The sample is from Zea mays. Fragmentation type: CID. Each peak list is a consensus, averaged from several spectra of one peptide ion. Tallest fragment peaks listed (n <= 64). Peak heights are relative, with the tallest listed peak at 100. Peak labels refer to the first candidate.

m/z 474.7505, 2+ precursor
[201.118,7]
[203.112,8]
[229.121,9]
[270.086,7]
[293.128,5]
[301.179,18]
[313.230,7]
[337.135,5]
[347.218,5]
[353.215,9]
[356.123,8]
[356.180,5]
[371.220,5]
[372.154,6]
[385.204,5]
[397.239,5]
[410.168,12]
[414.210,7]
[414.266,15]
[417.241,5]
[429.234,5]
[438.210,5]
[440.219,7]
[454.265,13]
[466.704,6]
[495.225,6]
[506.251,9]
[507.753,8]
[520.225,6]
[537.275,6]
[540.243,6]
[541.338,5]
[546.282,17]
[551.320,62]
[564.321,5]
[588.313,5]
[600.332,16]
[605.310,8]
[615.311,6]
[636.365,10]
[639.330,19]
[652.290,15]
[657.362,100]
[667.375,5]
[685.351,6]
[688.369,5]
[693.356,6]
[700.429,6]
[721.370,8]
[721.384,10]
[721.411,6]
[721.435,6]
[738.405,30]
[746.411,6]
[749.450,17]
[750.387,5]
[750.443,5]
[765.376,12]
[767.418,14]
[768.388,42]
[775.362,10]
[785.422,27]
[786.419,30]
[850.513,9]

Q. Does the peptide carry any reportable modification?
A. Modifications to report: none.

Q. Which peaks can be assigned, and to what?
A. y3 +GPK at 301.179, y4 +L at 414.266, y5 +W at 600.332, y6 +G at 657.362, y7 +Q at 785.422, y4-NH3 at 397.239, y7-NH3 at 768.388, int(GWLG) at 414.210

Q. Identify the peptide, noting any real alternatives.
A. YQGWLGPK
P(correct): 0.99

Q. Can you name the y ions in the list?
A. y3, y4, y5, y6 and y7.

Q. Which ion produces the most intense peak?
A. m/z 657.362 is due to y6, that is, the last 6 residues (GWLGPK), charge 1+.